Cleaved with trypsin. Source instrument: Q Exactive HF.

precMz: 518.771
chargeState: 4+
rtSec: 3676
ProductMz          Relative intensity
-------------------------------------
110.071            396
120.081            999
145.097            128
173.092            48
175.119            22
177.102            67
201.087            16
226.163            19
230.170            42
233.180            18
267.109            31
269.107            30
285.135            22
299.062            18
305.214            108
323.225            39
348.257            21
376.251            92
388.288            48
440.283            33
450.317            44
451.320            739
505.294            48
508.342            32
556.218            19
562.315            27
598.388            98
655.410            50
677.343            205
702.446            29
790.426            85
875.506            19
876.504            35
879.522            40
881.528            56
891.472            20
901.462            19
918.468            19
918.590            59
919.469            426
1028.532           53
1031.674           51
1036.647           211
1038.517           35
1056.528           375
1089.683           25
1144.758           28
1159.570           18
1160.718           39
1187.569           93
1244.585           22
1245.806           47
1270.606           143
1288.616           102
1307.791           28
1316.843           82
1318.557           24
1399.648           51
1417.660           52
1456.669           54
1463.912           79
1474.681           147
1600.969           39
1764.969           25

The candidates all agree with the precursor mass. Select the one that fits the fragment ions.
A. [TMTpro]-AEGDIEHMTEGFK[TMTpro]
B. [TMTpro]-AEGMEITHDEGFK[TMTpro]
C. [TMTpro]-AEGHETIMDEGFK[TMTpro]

It's A: [TMTpro]-AEGDIEHMTEGFK[TMTpro]. b and y ion matches: 15 for A, 10 for B and 10 for C.

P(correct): 0.99
Interpreted peaks: y1 at 451.320; y1^2 at 226.163; y2 at 598.388; y3 at 655.410; b1 at 376.251; b2 at 505.294; b3 at 562.315; b4 at 677.343; b5 at 790.426; b6 at 919.469; b7 at 1056.528; b8 at 1187.569; b9 at 1288.616; b10 at 1417.660; b11 at 1474.681; b6-18 at 901.462; b7-18 at 1038.517; b9-18 at 1270.606; b10-18 at 1399.648; b11-18 at 1456.669; a1 at 348.257; a6 at 891.472; a7 at 1028.532; a8 at 1159.570; EH internal at 267.109; HM internal at 269.107; Imm-H at 110.071; Imm-F at 120.081; tag ion at 305.214